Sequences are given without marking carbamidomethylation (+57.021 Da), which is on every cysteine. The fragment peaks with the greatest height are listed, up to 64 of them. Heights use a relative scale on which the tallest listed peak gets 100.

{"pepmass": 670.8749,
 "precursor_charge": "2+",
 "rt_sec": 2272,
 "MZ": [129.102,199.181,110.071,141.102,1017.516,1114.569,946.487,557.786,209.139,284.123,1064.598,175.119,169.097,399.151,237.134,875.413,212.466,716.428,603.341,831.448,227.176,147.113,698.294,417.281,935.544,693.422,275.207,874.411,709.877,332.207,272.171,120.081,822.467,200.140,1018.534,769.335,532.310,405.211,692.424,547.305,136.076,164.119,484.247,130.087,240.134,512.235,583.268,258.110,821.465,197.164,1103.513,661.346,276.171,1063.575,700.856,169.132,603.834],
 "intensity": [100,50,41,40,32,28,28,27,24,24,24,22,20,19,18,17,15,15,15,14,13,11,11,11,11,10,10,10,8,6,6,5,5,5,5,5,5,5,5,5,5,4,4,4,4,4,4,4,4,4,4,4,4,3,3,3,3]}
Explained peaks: 129.102: y1-H2O | 130.087: y1-NH3 | 147.113: y1 | 199.181: a2 | 227.176: b2 | 258.110: int. ADA | 275.207: y2 | 284.123: int. PAD | 399.151: int. PADD | 417.281: y4 | 512.235: int. PADDL | 532.310: y5 | 557.786: y11^2 | 583.268: int. PADDLA | 603.341: y6 | 716.428: y7 | 831.448: y8 | 946.487: y9 | 1017.516: y10 | 1114.569: y11
Possible sequences: {"IIPADDLADAAKK": "99%"}
Mods: none
Chemical formula: C59H101N15O20
Explained intensity: 53%
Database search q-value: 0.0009
Order not shown by the fragments: none

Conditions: The sample originates from Hyphomicrobium sp. MC8b. Conditions of this sample: strain: MC8b; material: cells; medium: mineral minimal medium; time: exponential phase; genome: PRJEB40967. For digestion, trypsin was used. MS/MS acquired on Q Exactive HF.